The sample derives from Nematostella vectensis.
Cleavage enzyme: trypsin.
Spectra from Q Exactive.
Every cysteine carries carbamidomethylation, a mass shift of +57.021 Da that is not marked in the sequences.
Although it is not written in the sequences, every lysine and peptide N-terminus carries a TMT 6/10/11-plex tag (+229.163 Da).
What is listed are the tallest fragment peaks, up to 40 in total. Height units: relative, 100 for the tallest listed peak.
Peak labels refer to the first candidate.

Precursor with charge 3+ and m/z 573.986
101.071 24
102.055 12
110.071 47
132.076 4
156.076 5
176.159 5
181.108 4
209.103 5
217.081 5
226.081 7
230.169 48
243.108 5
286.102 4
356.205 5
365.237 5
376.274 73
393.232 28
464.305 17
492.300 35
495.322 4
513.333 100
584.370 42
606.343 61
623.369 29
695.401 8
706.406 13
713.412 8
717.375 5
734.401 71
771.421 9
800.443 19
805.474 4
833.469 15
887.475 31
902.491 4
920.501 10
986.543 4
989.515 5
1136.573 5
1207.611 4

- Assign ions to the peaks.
  y1 +K 376.27; y2 +H 513.33; y3 +A 584.37; y4 +E 713.41; y5 +S 800.44; y6 +S 887.48; y7 +V 986.54; b1 +Y 393.23; b2 +V 492.30; b3 +N 606.34; b4 +Q 734.40; b5 +V 833.47; b6 +S 920.50; b8 +SE 1136.57; b9 +A 1207.61; y2-H2O 495.32; y4-H2O 695.40; b4-NH3 717.38; b6-H2O 902.49; b7-H2O 989.52; a1 365.24; a2 464.31; a4 706.41; a5 805.47; internal AH-CO 181.11; internal AH 209.10; internal SE 217.08; internal NQ 243.11; imm. Q 101.07; imm. E 102.06; imm. H 110.07; cleaved tag 230.17

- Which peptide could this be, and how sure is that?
  1. YVNQVSSEAHK 99%

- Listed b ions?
  b1, b2, b3, b4, b5, b6, b8 and b9.

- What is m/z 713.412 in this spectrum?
  m/z 713.412 is labelled y4, which refers to the last 4 residues (EAHK), charge 1+.

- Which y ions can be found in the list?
  y1, y2, y3, y4, y5, y6 and y7.